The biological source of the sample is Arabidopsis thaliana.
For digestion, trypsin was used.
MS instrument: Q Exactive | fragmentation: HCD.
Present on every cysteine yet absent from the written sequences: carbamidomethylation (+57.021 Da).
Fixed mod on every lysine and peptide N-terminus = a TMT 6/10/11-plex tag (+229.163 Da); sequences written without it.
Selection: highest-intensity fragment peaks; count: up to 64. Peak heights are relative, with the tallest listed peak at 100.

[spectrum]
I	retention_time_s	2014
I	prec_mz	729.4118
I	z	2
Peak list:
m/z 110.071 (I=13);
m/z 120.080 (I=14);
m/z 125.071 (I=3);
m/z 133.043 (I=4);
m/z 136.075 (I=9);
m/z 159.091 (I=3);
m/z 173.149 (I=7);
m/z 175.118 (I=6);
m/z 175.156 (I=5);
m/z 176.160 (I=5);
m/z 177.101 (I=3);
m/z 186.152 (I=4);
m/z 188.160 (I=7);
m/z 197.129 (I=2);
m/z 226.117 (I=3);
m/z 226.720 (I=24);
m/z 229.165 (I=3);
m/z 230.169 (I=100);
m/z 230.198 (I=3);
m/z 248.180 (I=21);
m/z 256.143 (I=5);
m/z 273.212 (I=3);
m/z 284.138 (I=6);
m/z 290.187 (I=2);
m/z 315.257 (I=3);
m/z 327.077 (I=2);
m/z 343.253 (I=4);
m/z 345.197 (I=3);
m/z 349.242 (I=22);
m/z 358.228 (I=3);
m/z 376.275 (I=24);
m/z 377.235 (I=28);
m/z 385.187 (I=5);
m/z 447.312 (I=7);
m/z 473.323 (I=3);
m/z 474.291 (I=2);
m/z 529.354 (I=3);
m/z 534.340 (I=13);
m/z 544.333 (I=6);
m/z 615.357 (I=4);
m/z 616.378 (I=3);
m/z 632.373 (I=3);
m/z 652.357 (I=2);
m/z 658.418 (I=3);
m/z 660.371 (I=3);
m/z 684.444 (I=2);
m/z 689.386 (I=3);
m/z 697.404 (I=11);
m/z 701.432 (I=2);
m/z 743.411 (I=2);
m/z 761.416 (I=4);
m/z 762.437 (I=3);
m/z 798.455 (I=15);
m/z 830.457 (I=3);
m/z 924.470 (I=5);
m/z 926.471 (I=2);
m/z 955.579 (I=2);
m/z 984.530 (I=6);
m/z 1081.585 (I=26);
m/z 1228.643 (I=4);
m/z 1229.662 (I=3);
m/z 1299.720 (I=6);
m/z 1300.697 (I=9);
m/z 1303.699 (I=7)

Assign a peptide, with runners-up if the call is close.
FPWTYSAK, probability 0.99

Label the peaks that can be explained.
120.080 = Imm-F | 136.075 = Imm-Y | 159.091 = Imm-W | 230.169 = cleaved tag | 349.242 = a1 | 376.275 = y1 | 377.235 = b1 | 385.187 = internal PWT | 447.312 = y2 | 474.291 = b2 | 534.340 = y3 | 632.373 = a3 | 660.371 = b3 | 697.404 = y4 | 743.411 = b4-18 | 761.416 = b4 | 798.455 = y5 | 924.470 = b5 | 984.530 = y6 | 1081.585 = y7